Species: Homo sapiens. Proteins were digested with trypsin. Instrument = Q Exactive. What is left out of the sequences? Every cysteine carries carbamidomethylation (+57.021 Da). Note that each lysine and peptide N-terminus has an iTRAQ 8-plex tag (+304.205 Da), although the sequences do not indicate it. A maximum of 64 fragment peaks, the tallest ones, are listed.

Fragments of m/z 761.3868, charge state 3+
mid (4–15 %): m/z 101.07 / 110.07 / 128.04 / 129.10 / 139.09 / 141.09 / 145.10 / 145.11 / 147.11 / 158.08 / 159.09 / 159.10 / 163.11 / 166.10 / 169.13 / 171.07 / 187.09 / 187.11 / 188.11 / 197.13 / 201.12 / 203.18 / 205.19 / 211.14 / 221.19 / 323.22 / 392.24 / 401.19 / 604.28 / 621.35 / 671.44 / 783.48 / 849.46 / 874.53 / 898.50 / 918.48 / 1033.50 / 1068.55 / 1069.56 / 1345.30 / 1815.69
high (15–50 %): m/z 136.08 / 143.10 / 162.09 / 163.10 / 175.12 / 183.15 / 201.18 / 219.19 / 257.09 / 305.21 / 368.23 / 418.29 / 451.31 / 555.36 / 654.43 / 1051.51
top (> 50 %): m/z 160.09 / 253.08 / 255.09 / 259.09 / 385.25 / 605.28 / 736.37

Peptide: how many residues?
The peptide is 18 residues long.

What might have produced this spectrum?
  STQDLSDVSM[Oxidation]DEVGIPLR [99%]

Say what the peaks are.
y1 175.12
y3 385.25
y5 555.36
y6 654.43
y7 783.48
y8 898.50
b1 392.24
b3 621.35
b4 736.37
b5 849.46
b7 1051.51
y3-NH3 368.23
b6-H2O 918.48
b7-H2O 1033.50
imm. Q 101.07

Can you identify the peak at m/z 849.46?
Peak m/z 849.46 -> b5: the first 5 residues (STQDL), charge 1+.

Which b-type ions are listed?
b1, b3, b4, b5 and b7.

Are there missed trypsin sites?
Count: 0.

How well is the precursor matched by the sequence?
With a calculated m/z of 761.3878, the error comes to -1.3 ppm.